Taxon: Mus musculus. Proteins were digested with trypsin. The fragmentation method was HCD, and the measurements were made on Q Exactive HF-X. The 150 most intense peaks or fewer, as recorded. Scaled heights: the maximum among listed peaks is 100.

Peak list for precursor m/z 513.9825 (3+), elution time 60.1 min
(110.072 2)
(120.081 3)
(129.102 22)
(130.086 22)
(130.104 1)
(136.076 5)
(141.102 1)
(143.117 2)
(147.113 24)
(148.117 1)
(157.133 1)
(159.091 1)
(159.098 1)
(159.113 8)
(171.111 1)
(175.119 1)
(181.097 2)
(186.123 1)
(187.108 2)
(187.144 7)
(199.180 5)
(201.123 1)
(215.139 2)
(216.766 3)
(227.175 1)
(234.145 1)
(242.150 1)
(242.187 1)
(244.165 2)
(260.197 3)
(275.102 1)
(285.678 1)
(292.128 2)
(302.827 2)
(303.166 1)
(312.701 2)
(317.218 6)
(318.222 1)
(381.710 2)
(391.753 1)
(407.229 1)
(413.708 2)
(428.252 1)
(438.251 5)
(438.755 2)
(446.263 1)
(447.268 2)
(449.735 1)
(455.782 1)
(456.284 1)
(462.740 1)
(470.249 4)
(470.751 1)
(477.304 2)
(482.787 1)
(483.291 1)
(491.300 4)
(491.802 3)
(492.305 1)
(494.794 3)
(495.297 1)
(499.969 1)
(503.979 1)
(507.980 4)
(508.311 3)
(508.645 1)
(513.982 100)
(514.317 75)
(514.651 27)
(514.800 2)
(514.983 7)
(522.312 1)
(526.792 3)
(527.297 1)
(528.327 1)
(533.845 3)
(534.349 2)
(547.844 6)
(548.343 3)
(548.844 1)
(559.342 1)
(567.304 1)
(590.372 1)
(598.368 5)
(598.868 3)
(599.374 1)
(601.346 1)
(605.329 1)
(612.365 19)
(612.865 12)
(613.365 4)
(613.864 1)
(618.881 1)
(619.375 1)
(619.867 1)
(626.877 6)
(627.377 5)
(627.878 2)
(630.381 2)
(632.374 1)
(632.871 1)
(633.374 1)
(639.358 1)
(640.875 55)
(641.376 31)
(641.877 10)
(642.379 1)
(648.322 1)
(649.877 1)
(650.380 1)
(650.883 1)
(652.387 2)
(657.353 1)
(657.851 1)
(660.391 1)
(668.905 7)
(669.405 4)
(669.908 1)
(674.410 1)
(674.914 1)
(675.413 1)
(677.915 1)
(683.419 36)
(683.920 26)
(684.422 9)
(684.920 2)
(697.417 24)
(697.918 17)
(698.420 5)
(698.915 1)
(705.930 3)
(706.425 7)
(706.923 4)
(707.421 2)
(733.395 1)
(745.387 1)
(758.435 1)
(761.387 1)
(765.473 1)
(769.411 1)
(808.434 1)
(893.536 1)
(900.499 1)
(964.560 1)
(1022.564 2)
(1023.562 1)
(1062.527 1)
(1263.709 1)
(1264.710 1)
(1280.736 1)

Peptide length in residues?
It contains 14 residues.

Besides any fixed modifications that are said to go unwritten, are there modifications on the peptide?
No modifications to list.

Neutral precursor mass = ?
Multiplying (m/z − 1.00728) by 3 gives a neutral mass of 1538.926 Da.

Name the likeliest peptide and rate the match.
SVARRVLQALEGLK
Probability: 99%
Also possible: none in contention

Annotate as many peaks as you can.
mz,ion
129.102,y1-H2O
130.086,y1-NH3
130.104,y1-H2O+i
143.117,int. VA-CO
147.113,y1
148.117,y1+i
159.113,y3²⁺
171.111,int. VA
187.108,b2
242.150,int. LQ
242.187,y2-H2O
260.197,y2
285.678,b5²⁺
317.218,y3
318.222,y3+i
391.753,b7²⁺
428.252,y4-H2O
446.263,y4
447.268,b8-NH3²⁺
455.782,b8²⁺
456.284,b8²⁺+i
482.787,b9-NH3²⁺
483.291,b9-NH3²⁺+i
491.300,b9²⁺
491.802,b9²⁺+i
492.305,b9²⁺+2i
507.980,p-H2O³⁺
508.311,p-H2O³⁺+i
508.645,p-H2O³⁺+2i
513.982,p³⁺
514.317,p³⁺+i
514.651,p³⁺+2i
514.983,p³⁺+3i
547.844,b10²⁺
548.343,b10²⁺+i
548.844,b10²⁺+2i
559.342,y5
612.365,b11²⁺
612.865,b11²⁺+i
613.365,b11²⁺+2i
613.864,b11²⁺+3i
630.381,y6
640.875,b12²⁺
641.376,b12²⁺+i
641.877,b12²⁺+2i
642.379,b12²⁺+3i
652.387,b6-NH3
668.905,y12-NH3²⁺
669.405,y12-NH3²⁺+i
669.908,y12-NH3²⁺+2i
697.417,b13²⁺
697.918,b13²⁺+i
698.420,b13²⁺+2i
758.435,y7
765.473,b7-NH3
893.536,b8-NH3
964.560,b9-NH3
1263.709,b12-NH3
1264.710,b12-NH3+i
1280.736,b12

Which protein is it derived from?
Small ribosomal subunit protein eS19 (Rps19, Q9CZX8), residues 98 to 111.

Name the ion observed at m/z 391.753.
m/z 391.753: b7²⁺, the first 7 residues (SVARRVL), charge 2+.